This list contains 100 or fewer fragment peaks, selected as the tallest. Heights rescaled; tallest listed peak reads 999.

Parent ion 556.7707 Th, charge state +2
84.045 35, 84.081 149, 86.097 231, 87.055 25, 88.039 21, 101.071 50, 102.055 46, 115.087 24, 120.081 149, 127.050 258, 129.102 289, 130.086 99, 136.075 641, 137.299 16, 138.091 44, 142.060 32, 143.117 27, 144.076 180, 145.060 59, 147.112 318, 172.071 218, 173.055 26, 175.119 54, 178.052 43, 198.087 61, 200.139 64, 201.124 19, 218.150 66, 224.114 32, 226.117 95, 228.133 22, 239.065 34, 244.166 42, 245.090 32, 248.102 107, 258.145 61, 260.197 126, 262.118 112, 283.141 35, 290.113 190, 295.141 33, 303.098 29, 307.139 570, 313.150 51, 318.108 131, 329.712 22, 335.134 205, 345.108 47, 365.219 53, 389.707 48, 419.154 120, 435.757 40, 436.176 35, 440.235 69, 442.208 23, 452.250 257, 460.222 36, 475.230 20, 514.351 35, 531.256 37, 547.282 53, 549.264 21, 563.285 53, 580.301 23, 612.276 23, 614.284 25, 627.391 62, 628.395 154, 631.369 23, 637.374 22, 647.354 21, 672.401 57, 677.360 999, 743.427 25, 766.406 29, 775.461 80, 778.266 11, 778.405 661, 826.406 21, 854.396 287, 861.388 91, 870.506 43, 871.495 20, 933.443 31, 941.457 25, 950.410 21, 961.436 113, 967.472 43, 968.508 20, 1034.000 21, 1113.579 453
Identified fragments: 677.360 [y6]; 778.405 [y7]; 136.075 [imm(Y)]; 307.139 [a2]; 147.112 [y1]; 129.102 [y1-18]; 452.250 [y4]; 172.071 [b1]; 335.134 [b2]; 144.076 [a1]; 84.081 [imm(K-17)]; 120.081 [imm(F)]; 318.108 [b2-17]; 419.154 [b3-17]; 130.086 [y1-17]; 226.117 [int PQ]; 218.150 [y2]; 200.139 [y2-18]; 563.285 [y5-17]; 365.219 [y3]; 313.150 [int PQS]; 101.071 [imm(Q)]; 389.707 [y7(2+)]; 531.256 [int PQSFA]; 436.176 [b3]; 84.045 [imm(Q-17)]; 295.141 [int PQS-18]; 87.055 [imm(N)]; 580.301 [y5]; 201.124 [y2-17]
Candidates:
1) [Carbamidomethyl]-NYTPQSFAK (more likely than not, 80%)
Neutral mass: 1111.527 Da

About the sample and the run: Organism(s): Flavobacterium johnsoniae. Conditions of this sample: strain: CJ1827 (streptomycin-resistant derivative of ATCC 17061); material: cell lysate; medium: Casitone Yeast Extract (CYE); extract: anti-GFP co-immunoprecipitation after DSSO cross-linking. Protein digestion was performed with trypsin. Instrument | Q Exactive Plus. Multiply charged fragments may be listed at their singly charged m/z, since the data were charge-deconvoluted.